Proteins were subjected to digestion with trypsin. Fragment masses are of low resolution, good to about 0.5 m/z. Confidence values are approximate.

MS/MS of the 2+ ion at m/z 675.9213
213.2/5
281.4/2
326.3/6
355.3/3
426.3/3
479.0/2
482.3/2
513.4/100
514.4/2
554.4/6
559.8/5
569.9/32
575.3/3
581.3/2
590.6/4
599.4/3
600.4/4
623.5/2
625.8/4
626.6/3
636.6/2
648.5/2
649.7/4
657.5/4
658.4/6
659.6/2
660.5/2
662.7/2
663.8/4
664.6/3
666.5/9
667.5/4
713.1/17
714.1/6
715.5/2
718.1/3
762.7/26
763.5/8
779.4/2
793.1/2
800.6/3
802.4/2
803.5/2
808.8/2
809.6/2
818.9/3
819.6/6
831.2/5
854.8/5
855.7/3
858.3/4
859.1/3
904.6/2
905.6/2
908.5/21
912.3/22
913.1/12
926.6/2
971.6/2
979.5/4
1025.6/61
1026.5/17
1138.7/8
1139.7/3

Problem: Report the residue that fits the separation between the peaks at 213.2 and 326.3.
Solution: The gap is 113.1, which matches leucine or isoleucine (L/I), residue mass 113.1.

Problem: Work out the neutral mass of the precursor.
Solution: 1349.828 Da. Working: subtract the proton mass 1.00728 from the m/z, then multiply by 2.

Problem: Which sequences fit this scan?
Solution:
1) VIIPQEAGLAVLK, 99%

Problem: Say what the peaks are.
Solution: b2 213.2 | b3 326.3 | y10++ 513.4 | y11++ 569.9 | y6 600.4 | y8 800.6 | b9-NH3 904.6 | y10 1025.6 | y10 isotope 1026.5 | y11 1138.7 | y11 isotope 1139.7

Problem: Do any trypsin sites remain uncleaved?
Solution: No missed sites.

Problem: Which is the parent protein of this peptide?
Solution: Heat shock 70 kDa protein 12B (CGI_10006334, K1QFF9), residues 1556 to 1568 (other genes whose proteins hold it: 11).

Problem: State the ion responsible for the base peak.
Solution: What appears at m/z 513.4 is y10++, namely the last 10 residues (PQEAGLAVLK), charge 2+.